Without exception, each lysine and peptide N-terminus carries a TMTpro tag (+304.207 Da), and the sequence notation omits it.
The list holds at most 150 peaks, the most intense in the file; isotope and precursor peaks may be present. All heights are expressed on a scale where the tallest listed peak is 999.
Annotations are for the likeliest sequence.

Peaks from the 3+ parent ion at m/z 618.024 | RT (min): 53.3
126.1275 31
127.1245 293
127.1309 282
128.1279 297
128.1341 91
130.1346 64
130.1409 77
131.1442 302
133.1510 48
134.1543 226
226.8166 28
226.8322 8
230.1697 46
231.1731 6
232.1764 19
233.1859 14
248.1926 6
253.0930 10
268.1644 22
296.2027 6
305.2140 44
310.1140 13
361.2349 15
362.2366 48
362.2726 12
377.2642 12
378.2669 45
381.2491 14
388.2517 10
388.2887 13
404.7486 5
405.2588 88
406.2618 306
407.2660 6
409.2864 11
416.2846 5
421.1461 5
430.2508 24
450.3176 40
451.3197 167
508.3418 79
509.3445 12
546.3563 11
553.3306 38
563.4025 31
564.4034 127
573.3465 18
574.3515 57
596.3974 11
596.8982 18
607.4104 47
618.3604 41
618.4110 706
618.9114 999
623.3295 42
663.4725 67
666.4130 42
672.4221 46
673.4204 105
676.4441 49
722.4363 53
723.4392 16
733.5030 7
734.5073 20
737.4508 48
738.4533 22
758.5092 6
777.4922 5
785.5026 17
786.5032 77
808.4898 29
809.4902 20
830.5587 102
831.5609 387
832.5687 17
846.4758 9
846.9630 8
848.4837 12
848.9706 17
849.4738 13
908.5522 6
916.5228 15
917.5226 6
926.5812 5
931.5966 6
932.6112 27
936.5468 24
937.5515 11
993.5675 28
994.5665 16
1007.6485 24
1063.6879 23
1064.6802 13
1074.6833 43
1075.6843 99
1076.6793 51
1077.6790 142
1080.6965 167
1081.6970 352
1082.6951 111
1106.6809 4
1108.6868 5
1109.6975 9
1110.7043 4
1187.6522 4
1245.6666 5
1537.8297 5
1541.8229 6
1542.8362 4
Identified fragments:
406.26,b1+
131.14,reporter ion
128.13,reporter ion
127.12,reporter ion
127.13,reporter ion
134.15,reporter ion
451.32,y1+
128.13,reporter ion
508.34,y2+
130.14,reporter ion
130.13,reporter ion
722.44,y4+
737.45,b4+
133.15,reporter ion
607.41,y3+
378.27,a1+
305.21,whole tag
666.41,b3+
623.33,b9++
553.33,b2+
126.13,reporter ion
808.49,b5+
993.57,b7+
430.25,y5++
936.55,b6+
738.45,b4+ M+1
809.49,b5+ M+1
994.57,b7+ M+1
723.44,y4+ M+1
916.52,y6+
310.11,internal GHD
509.34,y2+ M+1
937.55,b6+ M+1
407.27,b1+ M+1
908.55,a6+
917.52,y6+ M+1
Proposed sequence: TFIAAQGHDVGK
ID confidence: 99%
PTMs: only the fixed ones
Formula: C71[13C]14H136N18[15N]4O23
Calculated mass: 1851.0500 Da
Matched intensity: 39%
Cleavages seen: 11 of 11
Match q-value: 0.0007
Measured neutral mass: 1851.050 Da
Stretches of unproven order: none

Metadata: Digestion was done with trypsin. The spectra were recorded on Orbitrap Fusion Lumos.